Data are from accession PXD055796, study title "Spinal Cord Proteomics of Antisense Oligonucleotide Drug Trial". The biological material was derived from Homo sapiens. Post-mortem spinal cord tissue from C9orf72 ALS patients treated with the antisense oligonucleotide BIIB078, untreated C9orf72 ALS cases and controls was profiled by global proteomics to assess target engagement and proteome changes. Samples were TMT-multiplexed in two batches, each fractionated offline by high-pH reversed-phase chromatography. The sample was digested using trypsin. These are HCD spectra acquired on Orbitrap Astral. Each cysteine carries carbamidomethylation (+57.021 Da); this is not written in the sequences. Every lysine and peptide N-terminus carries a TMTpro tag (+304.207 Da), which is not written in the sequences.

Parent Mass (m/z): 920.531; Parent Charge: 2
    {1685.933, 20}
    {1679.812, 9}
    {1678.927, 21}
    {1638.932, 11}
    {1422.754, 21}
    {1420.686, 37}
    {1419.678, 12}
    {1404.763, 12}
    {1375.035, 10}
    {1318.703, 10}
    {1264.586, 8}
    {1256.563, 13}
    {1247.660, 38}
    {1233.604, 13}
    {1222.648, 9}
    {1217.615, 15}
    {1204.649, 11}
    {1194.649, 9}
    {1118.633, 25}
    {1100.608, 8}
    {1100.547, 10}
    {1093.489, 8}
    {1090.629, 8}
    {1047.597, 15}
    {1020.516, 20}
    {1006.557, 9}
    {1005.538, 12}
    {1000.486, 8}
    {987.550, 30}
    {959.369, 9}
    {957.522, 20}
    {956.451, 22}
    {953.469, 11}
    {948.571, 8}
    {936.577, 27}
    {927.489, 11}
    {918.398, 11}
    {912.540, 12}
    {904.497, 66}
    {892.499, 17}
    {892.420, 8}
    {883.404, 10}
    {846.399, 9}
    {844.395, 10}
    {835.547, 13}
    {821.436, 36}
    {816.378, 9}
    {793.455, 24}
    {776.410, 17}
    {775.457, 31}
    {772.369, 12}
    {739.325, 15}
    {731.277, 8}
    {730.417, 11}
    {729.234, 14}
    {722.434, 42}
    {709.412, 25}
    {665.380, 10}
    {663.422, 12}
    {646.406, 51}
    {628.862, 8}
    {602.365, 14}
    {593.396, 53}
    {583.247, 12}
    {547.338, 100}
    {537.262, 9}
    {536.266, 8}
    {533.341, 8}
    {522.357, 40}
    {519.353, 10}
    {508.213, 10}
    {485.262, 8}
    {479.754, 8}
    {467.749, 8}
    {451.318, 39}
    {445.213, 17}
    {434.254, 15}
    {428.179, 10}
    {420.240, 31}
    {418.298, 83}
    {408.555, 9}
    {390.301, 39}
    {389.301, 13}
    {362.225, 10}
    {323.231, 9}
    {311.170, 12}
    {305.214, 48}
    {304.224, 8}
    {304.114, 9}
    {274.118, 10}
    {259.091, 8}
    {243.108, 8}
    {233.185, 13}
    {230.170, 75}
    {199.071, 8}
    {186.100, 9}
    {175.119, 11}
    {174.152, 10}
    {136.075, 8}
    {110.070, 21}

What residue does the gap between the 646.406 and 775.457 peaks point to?
The observed gap, 129.051, agrees with the residue mass of glutamate (E), 129.043.

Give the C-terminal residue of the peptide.
K (lysine).

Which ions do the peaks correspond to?
451.318 = y(1) +K, 522.357 = y(2) +A, 593.396 = y(3) +A, 722.434 = y(4) +E, 936.577 = y(6) +TI, 1194.649 = y(8) +EE, 1422.754 = y(10) +EV, 418.298 = b(1) +I, 547.338 = b(2) +E, 646.406 = b(3) +V, 775.457 = b(4) +E, 904.497 = b(5) +E, 1005.538 = b(6) +T, 1118.633 = b(7) +I, 1247.660 = b(8) +E, 1318.703 = b(9) +A, 1047.597 = y(7)-H2O, 1404.763 = y(10)-H2O, 1100.608 = b(7)-H2O, 390.301 = a(1), 519.353 = a(2), 1090.629 = a(7), 259.091 = EE internal, 305.214 = tag ion

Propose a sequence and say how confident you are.
1) IEVEETIEAAK (99%)

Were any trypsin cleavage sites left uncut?
Missed sites: 0.

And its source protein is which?
Neurofilament light polypeptide (NEFL, P07196), residues 452 to 462.